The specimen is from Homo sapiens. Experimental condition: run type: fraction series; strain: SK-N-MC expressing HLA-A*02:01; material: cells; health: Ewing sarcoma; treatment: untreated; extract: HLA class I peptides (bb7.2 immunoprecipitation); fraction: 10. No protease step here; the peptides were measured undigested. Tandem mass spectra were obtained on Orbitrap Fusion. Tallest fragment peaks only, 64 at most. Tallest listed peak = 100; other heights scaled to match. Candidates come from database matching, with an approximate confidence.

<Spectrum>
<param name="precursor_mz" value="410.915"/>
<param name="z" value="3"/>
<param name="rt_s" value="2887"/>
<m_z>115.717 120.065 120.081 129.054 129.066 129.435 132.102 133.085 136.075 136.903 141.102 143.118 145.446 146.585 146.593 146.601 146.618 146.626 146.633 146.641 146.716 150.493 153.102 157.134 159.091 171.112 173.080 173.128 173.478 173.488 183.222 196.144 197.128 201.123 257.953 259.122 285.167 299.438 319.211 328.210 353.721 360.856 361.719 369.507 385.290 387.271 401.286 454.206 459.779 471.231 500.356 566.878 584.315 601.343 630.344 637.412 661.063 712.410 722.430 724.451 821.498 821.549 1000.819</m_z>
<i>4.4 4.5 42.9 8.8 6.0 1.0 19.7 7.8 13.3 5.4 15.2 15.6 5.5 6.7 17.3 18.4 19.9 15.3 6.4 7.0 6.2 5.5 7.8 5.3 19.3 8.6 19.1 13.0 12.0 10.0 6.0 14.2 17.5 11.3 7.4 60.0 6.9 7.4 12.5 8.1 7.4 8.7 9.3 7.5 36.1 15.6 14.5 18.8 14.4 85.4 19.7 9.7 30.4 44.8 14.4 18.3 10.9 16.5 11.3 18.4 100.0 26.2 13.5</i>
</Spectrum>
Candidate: QIAPPSHLIRV
Posterior probability: 99%
Lower-ranked matches: -
Chemical formula: C56H95N17O14
Matched intensity: 20%
Backbone bonds with an ion: 6 of 10
From protein: Tumor protein 63 (TP63, Q9H3D4)
Residues: 257-267
Order not shown by the fragments: Q1-A3, I9-V11
Ions assigned:
319.21  y5²⁺
353.72  y6-H2O²⁺
387.27  y3
459.78  y8²⁺
500.36  y4
637.41  y5
724.45  y6
821.50  y7